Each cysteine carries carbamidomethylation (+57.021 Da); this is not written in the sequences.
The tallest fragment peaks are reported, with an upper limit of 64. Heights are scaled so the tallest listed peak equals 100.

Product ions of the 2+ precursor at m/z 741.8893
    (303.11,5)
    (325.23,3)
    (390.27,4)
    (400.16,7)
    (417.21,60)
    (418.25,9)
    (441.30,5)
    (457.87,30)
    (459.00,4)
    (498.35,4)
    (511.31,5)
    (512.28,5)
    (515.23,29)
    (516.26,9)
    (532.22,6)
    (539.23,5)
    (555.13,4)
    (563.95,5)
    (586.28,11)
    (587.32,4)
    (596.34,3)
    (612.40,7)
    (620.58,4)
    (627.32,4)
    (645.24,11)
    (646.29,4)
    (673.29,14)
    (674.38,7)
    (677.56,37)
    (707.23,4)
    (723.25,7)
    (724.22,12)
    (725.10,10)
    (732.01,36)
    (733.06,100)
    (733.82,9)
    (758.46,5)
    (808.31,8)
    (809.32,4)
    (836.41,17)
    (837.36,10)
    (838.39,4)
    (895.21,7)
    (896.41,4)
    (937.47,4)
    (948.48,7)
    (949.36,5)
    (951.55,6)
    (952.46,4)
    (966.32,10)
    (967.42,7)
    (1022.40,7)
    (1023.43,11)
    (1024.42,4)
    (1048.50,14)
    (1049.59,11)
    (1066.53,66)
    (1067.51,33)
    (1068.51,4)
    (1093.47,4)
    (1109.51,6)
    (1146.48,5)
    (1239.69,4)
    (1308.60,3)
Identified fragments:
m/z 303.11: y2
m/z 400.16: y3-NH3
m/z 417.21: y3
m/z 418.25: y3 isotope
m/z 457.87: y7^2+
m/z 515.23: y8^2+ or y4-NH3
m/z 532.22: y4
m/z 563.95: y9^2+
m/z 627.32: y5-H2O
m/z 645.24: y5
m/z 646.29: y5 isotope
m/z 677.56: y11^2+
m/z 707.23: b6-H2O
m/z 733.06: p-H2O^2+
m/z 758.46: y6
m/z 951.55: b8
m/z 952.46: b8 isotope
m/z 1048.50: b9-H2O
m/z 1049.59: b9-H2O isotope
m/z 1066.53: b9
m/z 1067.51: b9 isotope
m/z 1109.51: y9-NH3
m/z 1308.60: b11
Likeliest peptide: ELNPDRLIDNQR
ID confidence: 99%
Elemental formula: C61H103N21O22 | Calculated mass: 1481.7587 Da | Error: +3.6 ppm | Backbone bonds with an ion: 9 of 11 | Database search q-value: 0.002 | Protein: UPF0182 protein Rv3193c (Rv3193c, P9WFL3) | Location: 417-428 | Measured neutral mass: 1481.764 Da | Order not shown by the fragments: L2-N3, P4-D5

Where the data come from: The origin of the sample is Mycobacterium tuberculosis variant bovis BCG. The sample: strain: BCG; material: membrane vesicles; extract: SDS-PAGE in-gel tryptic digest. Digestion of the proteins employed trypsin. The mass spectrometer used for acquisition was LTQ Orbitrap Velos Pro. Fragment masses are of low resolution, good to about 0.5 m/z.